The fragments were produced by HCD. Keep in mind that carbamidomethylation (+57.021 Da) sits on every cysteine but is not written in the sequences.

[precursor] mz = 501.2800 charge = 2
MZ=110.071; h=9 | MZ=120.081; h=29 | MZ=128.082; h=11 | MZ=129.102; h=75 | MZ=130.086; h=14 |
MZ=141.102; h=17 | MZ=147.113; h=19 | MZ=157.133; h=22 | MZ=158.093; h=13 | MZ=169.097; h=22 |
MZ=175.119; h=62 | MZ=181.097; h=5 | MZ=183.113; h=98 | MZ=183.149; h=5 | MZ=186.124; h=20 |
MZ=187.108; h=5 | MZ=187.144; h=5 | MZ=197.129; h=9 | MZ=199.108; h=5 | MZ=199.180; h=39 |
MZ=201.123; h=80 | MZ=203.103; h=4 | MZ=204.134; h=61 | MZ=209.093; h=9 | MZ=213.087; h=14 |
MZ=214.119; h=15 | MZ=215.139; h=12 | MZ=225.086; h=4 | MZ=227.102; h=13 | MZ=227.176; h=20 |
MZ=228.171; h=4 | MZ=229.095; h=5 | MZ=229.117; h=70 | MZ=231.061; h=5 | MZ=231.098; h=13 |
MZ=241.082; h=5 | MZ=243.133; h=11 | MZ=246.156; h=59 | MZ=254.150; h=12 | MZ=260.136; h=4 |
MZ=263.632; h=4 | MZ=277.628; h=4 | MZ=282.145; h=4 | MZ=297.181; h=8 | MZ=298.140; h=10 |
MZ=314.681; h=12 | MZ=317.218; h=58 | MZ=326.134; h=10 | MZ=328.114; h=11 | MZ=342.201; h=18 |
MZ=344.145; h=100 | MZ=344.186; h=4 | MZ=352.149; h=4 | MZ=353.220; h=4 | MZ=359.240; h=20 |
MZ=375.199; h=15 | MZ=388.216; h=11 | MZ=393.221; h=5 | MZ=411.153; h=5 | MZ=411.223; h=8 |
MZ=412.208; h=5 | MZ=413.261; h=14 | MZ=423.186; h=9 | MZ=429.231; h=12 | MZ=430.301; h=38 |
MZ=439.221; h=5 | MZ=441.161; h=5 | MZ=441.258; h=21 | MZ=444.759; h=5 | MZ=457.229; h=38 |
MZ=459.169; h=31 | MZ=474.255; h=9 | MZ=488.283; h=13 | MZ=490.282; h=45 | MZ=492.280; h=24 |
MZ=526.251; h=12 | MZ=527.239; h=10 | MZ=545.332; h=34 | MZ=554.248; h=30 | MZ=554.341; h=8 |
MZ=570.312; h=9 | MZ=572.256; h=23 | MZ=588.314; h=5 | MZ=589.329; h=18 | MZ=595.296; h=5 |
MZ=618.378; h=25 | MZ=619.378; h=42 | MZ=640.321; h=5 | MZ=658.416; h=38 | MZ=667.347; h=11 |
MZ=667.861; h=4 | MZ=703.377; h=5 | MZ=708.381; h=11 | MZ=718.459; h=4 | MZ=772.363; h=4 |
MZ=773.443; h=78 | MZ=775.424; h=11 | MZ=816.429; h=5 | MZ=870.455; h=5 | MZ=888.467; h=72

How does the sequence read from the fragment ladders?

Precursor m/z 501.2800 at 2+ works out to 1000.545 Da neutral mass.

From a start of water plus a proton (19.018), the y ions read from the C-terminal end:
y1 147.113: +128.095 = K
y2 204.134: +57.021 = G
y3 317.218: +113.084 = L/I
y4 430.301: +113.083 = L/I
y5 545.332: +115.031 = D
y6 658.416: +113.084 = L/I
y7 773.443: +115.027 = D
y8 888.467: +115.024 = D
Last y ion to whole peptide (MH+): 113.09 = L/I

b series, N-terminal end first, starting from the mass of a proton (1.007):
b2 229.117: +228.110 = possibly D + L/I, or E + V, or M + P (order not shown)
b3 344.145: +115.028 = D
b4 457.229: +113.084 = L/I
b5 572.256: +115.027 = D

The sequence assigned to this spectrum is LDDLDLLGK, and its computed mass is 1000.544 Da. Telling L from I takes more than these masses.

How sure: confident
Fragment matches:
129.102  y1-H2O
130.086  y1-NH3
147.113  y1
186.124  y2-H2O
187.108  y2-NH3
199.180  int(LL-CO)
201.123  a2
204.134  y2
227.176  int(LL)
229.117  b2
231.061  int(DD)
317.218  y3
326.134  b3-H2O
342.201  int(LDL)
344.145  b3
430.301  y4
439.221  b4-H2O
457.229  b4
459.169  int(DDLD)
545.332  y5
554.248  b5-H2O
572.256  b5
658.416  y6
773.443  y7
870.455  y8-H2O
888.467  y8